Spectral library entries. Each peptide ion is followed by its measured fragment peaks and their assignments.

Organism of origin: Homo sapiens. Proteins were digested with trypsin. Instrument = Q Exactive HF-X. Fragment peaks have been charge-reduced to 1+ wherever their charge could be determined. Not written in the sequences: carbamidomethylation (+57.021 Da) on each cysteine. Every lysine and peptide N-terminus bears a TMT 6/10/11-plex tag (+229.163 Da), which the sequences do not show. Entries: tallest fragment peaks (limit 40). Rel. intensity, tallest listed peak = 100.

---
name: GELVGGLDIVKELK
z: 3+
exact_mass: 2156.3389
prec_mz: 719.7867
mz_values: [102.055, 110.072, 120.081, 136.076, 159.092, 171.113, 173.150, 175.120, 188.160, 201.124, 228.135, 230.171, 248.182, 287.195, 343.255, 376.277, 388.241, 416.235, 473.330, 489.361, 501.325, 529.320, 598.259, 618.405, 628.389, 704.426, 746.409, 845.477, 970.544, 975.663, 1073.593, 1074.732, 1187.818, 1529.974, 1540.961, 1670.001, 1929.196, 1984.213, 2001.231, 2158.357]
intensity_values: [8, 25, 31, 23, 8, 7, 7, 17, 6, 7, 7, 100, 12, 6, 7, 37, 7, 17, 36, 12, 6, 16, 28, 8, 13, 6, 14, 14, 20, 6, 8, 8, 22, 8, 6, 8, 6, 8, 60, 90]
label: ["immonium E", null, null, null, null, null, null, null, null, null, "int. GGL", "cleaved tag", null, "b1", null, "y1", "a2", "b2", null, "y2", "a3", "b3", null, "y3", "b4", null, null, null, "b8", "y4", null, "y5", "y6", "y10", null, null, null, null, null, null]
Match confidence: 99%

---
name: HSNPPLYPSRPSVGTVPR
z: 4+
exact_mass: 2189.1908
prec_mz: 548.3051
mz_values: [110.072, 136.076, 158.093, 170.121, 175.119, 183.150, 184.119, 211.145, 230.171, 255.146, 272.173, 324.167, 339.235, 367.230, 376.277, 436.251, 454.262, 471.288, 505.274, 523.284, 529.310, 540.311, 550.295, 568.306, 665.358, 813.468, 1108.642, 1135.625, 1152.651, 1315.716, 1428.801, 1486.737, 1489.748, 1508.842, 1525.854, 1623.917, 1643.062, 1644.865, 1702.901, 2583.516]
intensity_values: [23, 34, 8, 10, 25, 25, 12, 25, 74, 28, 14, 10, 9, 37, 10, 9, 24, 9, 13, 24, 9, 32, 41, 71, 41, 16, 10, 17, 100, 70, 55, 15, 10, 8, 99, 36, 10, 38, 67, 22]
label: ["immonium H", "immonium Y", "y1-NH3", null, "y1", "int. PL-CO", "b1++", "int. PL", "cleaved tag", "y2-NH3", "y2", null, "a1", "b1", null, "b2-H2O", "b2", null, null, null, "y5", "a3", "b3-H2O", "b3", "b4", null, null, null, "y11", "y12", "y13", null, null, null, "y14", null, null, "b13-NH3", null, null]
Match confidence: 99%

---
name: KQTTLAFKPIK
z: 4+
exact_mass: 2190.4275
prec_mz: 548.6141
mz_values: [102.055, 110.072, 120.081, 136.076, 173.150, 175.119, 188.160, 214.322, 230.171, 248.181, 376.277, 434.302, 485.330, 489.361, 559.435, 586.414, 603.849, 771.514, 788.543, 816.535, 889.589, 917.584, 939.549, 1002.674, 1030.667, 1078.668, 1101.707, 1134.651, 1161.778, 1265.801, 1449.914, 1580.973, 1606.033, 1877.192, 1883.208, 1963.277, 2034.316, 2036.322, 2148.415, 2192.443]
intensity_values: [6, 41, 16, 12, 7, 16, 6, 9, 100, 12, 43, 9, 11, 6, 9, 43, 8, 6, 8, 7, 9, 14, 8, 7, 14, 11, 19, 7, 8, 6, 15, 11, 17, 12, 7, 7, 35, 61, 7, 77]
label: [null, null, "immonium F", null, null, null, null, null, "cleaved tag", null, "y1", null, null, "y2", "a1", "y3", null, null, "a3", "b3", "a4", "b4", null, "a5", "b5", null, "b6", null, "y6", null, null, null, "b8", null, null, null, null, null, null, null]
Match confidence: 99%

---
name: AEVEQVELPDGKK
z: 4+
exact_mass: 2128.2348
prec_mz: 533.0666
mz_values: [101.071, 102.055, 110.072, 136.076, 175.120, 230.171, 288.135, 313.245, 316.130, 330.271, 359.172, 376.277, 386.261, 387.167, 430.251, 459.315, 460.262, 463.309, 486.236, 501.346, 515.332, 529.320, 550.342, 555.258, 651.389, 658.363, 786.422, 790.557, 845.512, 905.585, 1002.638, 1115.722, 1171.634, 1171.712, 1199.628, 1217.640, 1244.765, 1272.761, 1288.678, 1596.933]
intensity_values: [7, 17, 12, 20, 11, 100, 10, 7, 54, 7, 9, 27, 7, 44, 18, 6, 8, 14, 24, 10, 15, 23, 19, 15, 8, 28, 27, 35, 6, 15, 78, 11, 8, 6, 9, 11, 12, 24, 6, 7]
label: ["immonium Q", "immonium E", null, null, null, "cleaved tag", null, null, null, null, null, "y1", null, null, "b2", null, null, null, null, null, null, "b3", null, null, null, "b4", "b5", "y3", null, "y4", "y5", "y6", null, null, null, null, "y7", null, null, null]
Match confidence: 99%

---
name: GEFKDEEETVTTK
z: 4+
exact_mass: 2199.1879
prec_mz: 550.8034
mz_values: [102.055, 110.072, 120.081, 136.076, 175.119, 201.124, 213.088, 230.171, 241.083, 248.182, 376.277, 464.272, 477.325, 513.279, 542.351, 565.320, 577.801, 578.373, 586.376, 593.315, 692.385, 821.428, 920.563, 924.503, 950.470, 1035.590, 1136.638, 1164.634, 1265.681, 1293.677, 1394.724, 1422.720, 1476.758, 1479.742, 1493.741, 1495.768, 1505.758, 1523.768, 1581.765, 1650.864]
intensity_values: [60, 50, 20, 18, 54, 24, 12, 93, 13, 15, 100, 16, 62, 17, 23, 12, 16, 90, 16, 60, 16, 15, 34, 37, 13, 100, 18, 63, 42, 86, 45, 90, 13, 22, 17, 33, 68, 26, 32, 75]
label: ["immonium E", null, "immonium F", null, null, "int. TV", null, "cleaved tag", null, null, "y1", null, "y2", null, null, null, null, "y3", null, null, null, null, "b4", null, null, "b5", "a6", "b6", "a7", "b7", "a8", "b8", null, null, null, "a9", "b9-H2O", "b9", null, null]
Match confidence: 99%